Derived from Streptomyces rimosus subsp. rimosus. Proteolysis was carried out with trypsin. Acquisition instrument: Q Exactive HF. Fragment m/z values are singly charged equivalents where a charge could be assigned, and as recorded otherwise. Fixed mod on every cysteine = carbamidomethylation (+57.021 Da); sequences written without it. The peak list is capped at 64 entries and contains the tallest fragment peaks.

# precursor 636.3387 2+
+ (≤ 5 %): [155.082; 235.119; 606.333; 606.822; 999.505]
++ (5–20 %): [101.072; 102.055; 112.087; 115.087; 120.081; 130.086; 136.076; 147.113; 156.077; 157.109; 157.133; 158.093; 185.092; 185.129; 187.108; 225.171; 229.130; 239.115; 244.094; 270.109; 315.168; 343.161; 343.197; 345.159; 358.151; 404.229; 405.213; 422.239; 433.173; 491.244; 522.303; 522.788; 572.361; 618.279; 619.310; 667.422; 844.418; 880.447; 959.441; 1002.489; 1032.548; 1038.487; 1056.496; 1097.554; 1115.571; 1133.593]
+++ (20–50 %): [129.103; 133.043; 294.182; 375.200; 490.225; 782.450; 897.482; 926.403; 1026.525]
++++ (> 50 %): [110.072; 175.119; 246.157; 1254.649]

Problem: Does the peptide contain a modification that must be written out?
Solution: No reportable modification.

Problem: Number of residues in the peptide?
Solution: It contains 11 residues.

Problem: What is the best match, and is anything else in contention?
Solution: RLVQAVDDEAR
Probability: 99%

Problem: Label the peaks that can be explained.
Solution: 101.072 immonium Q | 102.055 immonium E | 112.087 immonium R-NH3 | 157.109 y1-H2O | 158.093 y1-NH3 | 175.119 y1 | 229.130 y2-NH3 | 246.157 y2 | 375.200 y3 | 490.225 y4 | 667.422 b6 | 782.450 b7 | 880.447 b8-NH3 | 897.482 b8 | 1002.489 y9 | 1026.525 b9 | 1097.554 b10 | 1115.571 y10

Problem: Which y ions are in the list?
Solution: y1, y2, y3, y4, y9 and y10.

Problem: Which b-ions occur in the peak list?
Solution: b6, b7, b8, b9 and b10.